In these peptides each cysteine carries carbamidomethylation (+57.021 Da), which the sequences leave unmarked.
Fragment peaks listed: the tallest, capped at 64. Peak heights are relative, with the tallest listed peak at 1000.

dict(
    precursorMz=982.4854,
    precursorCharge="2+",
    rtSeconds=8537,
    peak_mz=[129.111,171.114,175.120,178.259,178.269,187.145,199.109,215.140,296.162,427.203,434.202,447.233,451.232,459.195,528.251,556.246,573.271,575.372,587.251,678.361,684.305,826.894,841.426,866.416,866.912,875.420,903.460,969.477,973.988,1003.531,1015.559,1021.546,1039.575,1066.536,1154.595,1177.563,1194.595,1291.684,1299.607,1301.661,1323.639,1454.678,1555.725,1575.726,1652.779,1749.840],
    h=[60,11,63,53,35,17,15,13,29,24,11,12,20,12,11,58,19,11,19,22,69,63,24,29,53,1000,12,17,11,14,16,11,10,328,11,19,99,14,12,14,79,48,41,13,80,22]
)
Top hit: LTPPTMEQPQYNIFER [fair]; alternatively ITPPTMEQPQYNIFER [speculative]
Peak labels under the best match:
int(TP-CO): 171.11
y1: 175.12
a2: 187.15
int(TP): 199.11
b2: 215.14
int(TPP): 296.16
int(PPTM): 427.20
y3-NH3: 434.20
y3: 451.23
int(PTME): 459.20
int(PPTME): 556.25
int(PTMEQ): 587.25
y5: 678.36
int(PPTMEQ): 684.31
y13²⁺: 826.89
y6: 841.43
y14-H2O²⁺: 866.42
y14-NH3²⁺: 866.91
y14²⁺: 875.42
y7: 969.48
y8: 1066.54
y9-NH3: 1177.56
y9: 1194.60
y10: 1323.64
y11: 1454.68
y12: 1555.73
y13: 1652.78
y14: 1749.84

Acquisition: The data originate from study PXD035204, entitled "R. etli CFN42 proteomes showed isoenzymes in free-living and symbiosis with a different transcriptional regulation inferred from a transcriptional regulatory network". Sample species: Rhizobium etli CFN 42. Cells lysed in urea/CHAPS, reduced, alkylated with IAA, ethanol-precipitated, lysines chemically acetylated, trypsin-digested, SDC removed; nano-LC-MS/MS on Orbitrap, MaxQuant label-free identification. The sample: strain: CFN42; material: bacteroids from root nodules; setting: symbiosis with Phaseolus vulgaris; time: 18 days post-inoculation. Proteins were cut into peptides with trypsin. Spectra were acquired by HCD fragmentation; the instrument was LTQ.